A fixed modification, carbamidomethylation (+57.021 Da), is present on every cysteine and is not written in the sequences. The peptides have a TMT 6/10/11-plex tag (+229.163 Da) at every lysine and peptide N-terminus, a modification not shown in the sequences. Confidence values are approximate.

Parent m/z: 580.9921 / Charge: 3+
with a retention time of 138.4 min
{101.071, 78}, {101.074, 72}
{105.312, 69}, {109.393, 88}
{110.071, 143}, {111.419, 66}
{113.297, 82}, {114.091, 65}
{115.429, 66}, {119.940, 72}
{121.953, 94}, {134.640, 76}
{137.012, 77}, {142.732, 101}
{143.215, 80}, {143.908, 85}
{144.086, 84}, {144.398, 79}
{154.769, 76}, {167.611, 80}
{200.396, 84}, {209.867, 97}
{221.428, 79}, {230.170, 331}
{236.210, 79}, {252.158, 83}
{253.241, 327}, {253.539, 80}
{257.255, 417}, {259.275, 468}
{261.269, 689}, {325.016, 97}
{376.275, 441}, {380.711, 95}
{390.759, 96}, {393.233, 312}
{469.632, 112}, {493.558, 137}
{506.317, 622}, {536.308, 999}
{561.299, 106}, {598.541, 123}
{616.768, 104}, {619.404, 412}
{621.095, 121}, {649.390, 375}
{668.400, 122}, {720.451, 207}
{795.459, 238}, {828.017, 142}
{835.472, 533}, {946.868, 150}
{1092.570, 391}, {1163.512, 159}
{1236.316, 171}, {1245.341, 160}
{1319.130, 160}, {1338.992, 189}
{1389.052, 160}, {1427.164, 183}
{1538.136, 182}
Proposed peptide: YLLTDQELCK
Reliability: 0.99
Not ruled out: n/a
Chemical formula: C72[13C]8H131N15[15N]2O23S
Theoretical neutral mass: 1739.9534 Da
Error: +0.6 ppm
Share of listed intensity explained: 41%
Backbone bonds with an ion: 8 of 9
Protein: EF-hand domain-containing protein (MGAL_10B077379, A0A8B6GMK6)
Protein positions: 69-78
Organism: Mytilus galloprovincialis
Measured neutral mass: 1739.954 Da
Assignments:
101.071: imm Q
230.170: cleaved tag
376.275: y1
380.711: y4-H2O^2
393.233: b1
506.317: b2
536.308: y2
619.404: b3
649.390: y3
720.451: b4
835.472: b5
1092.570: b7

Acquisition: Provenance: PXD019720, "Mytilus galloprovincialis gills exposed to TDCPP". The material is from Mytilus galloprovincialis. Experimental condition: run type: fraction series; material: gills; mixed conditions: control, solvent control (acetone) and TDCPP 10 µg/L at 7 and 28 days; extract: high pH reversed-phase peptide fraction; fraction: fraction 5. Digested with trypsin. The peptides were measured on LTQ Orbitrap Elite.